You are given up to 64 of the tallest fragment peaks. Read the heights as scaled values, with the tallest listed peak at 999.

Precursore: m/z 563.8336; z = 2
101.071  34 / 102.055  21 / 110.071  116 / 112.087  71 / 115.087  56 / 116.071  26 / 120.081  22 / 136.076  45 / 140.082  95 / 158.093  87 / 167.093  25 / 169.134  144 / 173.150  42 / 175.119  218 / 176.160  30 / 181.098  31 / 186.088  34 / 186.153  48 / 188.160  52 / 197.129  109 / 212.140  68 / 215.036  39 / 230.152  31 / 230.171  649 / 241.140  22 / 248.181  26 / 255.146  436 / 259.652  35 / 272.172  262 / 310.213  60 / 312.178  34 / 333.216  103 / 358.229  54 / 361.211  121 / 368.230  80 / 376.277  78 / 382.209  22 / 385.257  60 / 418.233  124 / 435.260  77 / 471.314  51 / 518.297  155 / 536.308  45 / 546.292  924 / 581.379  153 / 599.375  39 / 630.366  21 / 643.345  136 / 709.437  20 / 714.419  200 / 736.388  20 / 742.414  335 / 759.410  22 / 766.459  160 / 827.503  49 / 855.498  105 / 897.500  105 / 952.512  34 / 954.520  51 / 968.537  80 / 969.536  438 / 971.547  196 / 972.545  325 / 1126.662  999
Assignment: [TMT6plex]-MGQPVLPR
Probability correct: 0.99
PTMs: a TMT 6/10/11-plex tag on the N-terminus | Elemental formula: C47[13C]4H88N13[15N]O12S | Share of listed intensity explained: 70% | Cleavages seen: 7 of 7 | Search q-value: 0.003 | Precursor neutral mass: 1125.653 Da | Order taken from the database: none
Assignments: 101.071 is Q immonium, 112.087 is R-NH3 immonium, 158.093 is y1-NH3, 169.134 is internal PV-CO, 175.119 is y1, 186.088 is internal GQ, 197.129 is internal PV, 230.171 is cleaved tag, 255.146 is y2-NH3, 272.172 is y2, 310.213 is internal PVL, 333.216 is a1, 361.211 is b1, 368.230 is y3-NH3, 382.209 is internal GQPV, 385.257 is y3, 418.233 is b2, 518.297 is a3, 546.292 is b3, 581.379 is y5, 643.345 is b4, 709.437 is y6, 714.419 is a5, 742.414 is b5, 766.459 is y7, 827.503 is a6, 855.498 is b6, 1126.662 is parent

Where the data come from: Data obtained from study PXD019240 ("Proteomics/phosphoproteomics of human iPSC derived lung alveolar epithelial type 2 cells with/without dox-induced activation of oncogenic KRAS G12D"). The sample was obtained from Homo sapiens. Recorded for this sample: strain: iPSC line with NKX2-1 GFP and SFTPC tdTomato reporters; material: iPSC-derived alveolar epithelial type 2 cells; genotype: doxycycline-inducible KRAS G12D in AAVS1; extract: whole proteome; tmt mix: doxycycline vs vehicle. Digestion protease: trypsin. For these measurements the instrument was Q Exactive HF-X. Multiply charged fragments may be listed at their singly charged m/z, since the data were charge-deconvoluted.